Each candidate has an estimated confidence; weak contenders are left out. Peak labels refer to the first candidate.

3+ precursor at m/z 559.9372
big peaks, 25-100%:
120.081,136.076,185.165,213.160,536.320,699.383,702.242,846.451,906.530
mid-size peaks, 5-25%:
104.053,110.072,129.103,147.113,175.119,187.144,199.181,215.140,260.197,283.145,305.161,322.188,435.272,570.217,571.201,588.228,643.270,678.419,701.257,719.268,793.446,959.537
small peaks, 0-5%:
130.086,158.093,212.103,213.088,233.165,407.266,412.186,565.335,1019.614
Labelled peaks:
ion	m/z
y1 +R	175.119
y2 +F	322.188
y3 +I	435.272
y4 +T	536.320
y5 +Y	699.383
y6 +F	846.451
y7 +L	959.537
b5	588.228
b6 +M	719.268
y1-NH3	158.093
y2-NH3	305.161
b2-H2O	212.103
b2-NH3	213.088
b5-H2O	570.217
b5-NH3	571.201
b6-H2O	701.257
b6-NH3	702.242
internal-TI-CO	187.144
internal-TI	215.140
internal-FYT	412.186
imm. M	104.053
imm. F	120.081
imm. Y	136.076
Ranked matches: {"QTEDNMLFYTIFR": "99%"}
Modified residues: none
Formula: C76H112N18O23S
Theoretical neutral mass: 1676.7868 Da
Error: +1.7 ppm
Bonds covered: 8 of 12
Protein: Regulator of MON1-CCZ1 complex (RMC1, Q96DM3)
Location: 602-614
Species: Homo sapiens
Neutral mass: 1676.790 Da

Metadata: The sample material stems from Homo sapiens. Sample details: material: kidney tissue; method: LC-MS/MS, Q Exactive HF. The proteins underwent trypsin digestion. The fragmentation method was HCD.